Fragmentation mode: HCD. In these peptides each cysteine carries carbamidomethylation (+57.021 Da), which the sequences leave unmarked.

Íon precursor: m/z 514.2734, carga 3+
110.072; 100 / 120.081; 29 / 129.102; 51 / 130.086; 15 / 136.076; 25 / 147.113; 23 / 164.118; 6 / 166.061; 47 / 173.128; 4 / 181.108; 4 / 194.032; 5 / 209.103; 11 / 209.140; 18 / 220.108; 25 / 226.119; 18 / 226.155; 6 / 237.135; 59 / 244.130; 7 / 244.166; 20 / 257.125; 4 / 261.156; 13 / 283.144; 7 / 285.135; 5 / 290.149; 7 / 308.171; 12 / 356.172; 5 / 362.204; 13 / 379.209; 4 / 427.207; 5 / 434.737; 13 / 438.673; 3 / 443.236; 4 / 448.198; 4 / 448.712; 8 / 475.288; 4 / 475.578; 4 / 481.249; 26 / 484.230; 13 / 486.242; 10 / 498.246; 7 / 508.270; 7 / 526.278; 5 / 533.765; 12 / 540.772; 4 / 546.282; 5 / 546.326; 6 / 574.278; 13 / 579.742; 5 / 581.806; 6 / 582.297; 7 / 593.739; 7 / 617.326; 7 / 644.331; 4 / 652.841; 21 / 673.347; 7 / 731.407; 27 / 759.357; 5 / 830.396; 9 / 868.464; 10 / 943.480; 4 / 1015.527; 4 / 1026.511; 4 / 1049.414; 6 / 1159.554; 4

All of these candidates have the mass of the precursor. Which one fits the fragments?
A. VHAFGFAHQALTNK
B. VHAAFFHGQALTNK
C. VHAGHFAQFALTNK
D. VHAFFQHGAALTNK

Answer B: VHAAFFHGQALTNK.

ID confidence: secure
Assigned peaks: immonium H 110.072, immonium F 120.081, y1-H2O 129.102, y1-NH3 130.086, y1 147.113, HA-CO internal 181.108, HA internal 209.103, a2 209.140, b2 237.135, y2-NH3 244.130, GQA internal 257.125, y2 261.156, FH internal 285.135, AAF internal 290.149, b3 308.171, y3 362.204, b4 379.209, HAAF internal 427.207, y8^2+ 434.737, y4 475.288, y13^3+ 481.249, b9^2+ 498.246, y9^2+ 508.270, b5 526.278, b10^2+ 533.765, y5 546.326, y10^2+ 581.806, y11^2+ 617.326, y12-NH3^2+ 644.331, y12^2+ 652.841, b6 673.347, y7 731.407, y8 868.464, y9 1015.527